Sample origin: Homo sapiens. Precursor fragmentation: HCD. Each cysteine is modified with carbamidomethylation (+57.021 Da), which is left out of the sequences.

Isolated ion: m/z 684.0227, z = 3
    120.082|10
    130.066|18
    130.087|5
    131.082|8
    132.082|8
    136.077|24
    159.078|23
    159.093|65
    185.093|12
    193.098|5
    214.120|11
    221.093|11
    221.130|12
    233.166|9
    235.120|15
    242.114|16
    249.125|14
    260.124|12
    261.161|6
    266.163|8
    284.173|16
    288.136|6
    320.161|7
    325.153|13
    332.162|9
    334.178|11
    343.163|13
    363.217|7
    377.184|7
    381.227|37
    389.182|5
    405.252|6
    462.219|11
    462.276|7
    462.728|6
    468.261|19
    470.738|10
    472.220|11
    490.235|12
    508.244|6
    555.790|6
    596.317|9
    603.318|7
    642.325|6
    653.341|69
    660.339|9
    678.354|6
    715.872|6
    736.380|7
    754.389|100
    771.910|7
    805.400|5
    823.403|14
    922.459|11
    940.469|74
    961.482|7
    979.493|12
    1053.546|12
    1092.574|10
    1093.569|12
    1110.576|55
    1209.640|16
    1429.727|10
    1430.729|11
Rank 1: TGTTFIGYVGLWTGQSPHK, 0.99
Mods: none; Error: +7.0 ppm; Share of listed intensity explained: 88%; Observed mass: 2049.046 Da; Order taken from the database: T1-G2, T4-F5, H18-K19
Fragment annotation:
120.082,imm. F
130.087,y1-NH3
131.082,a2
136.077,imm. Y
159.078,b2
159.093,imm. W
185.093,internal-SP
193.098,internal-GY-CO
221.093,internal-GY
221.130,internal-TF-CO
233.166,internal-FI-CO
235.120,internal-PH
242.114,b3-H2O
249.125,internal-TF
260.124,b3
261.161,internal-FI
266.163,y2-H2O
284.173,y2
288.136,internal-WT
320.161,internal-GYV
334.178,internal-IGY
343.163,b4-H2O
363.217,y3-H2O
377.184,internal-GYVG
381.227,y3
462.219,y8-NH3 2+
468.261,y4
470.738,y8 2+
490.235,b5-H2O
508.244,b5
555.790,y10 2+
596.317,y5
603.318,b6-H2O
653.341,y6
660.339,b7-H2O
678.354,b7
736.380,y7-H2O
754.389,y7
771.910,y14 2+
823.403,b8-H2O
922.459,b9-H2O
940.469,b9
979.493,b10-H2O
1053.546,y9
1092.574,b11-H2O
1093.569,b11-H2O 13C
1110.576,b11
1209.640,y11
1429.727,y13
1430.729,y13 13C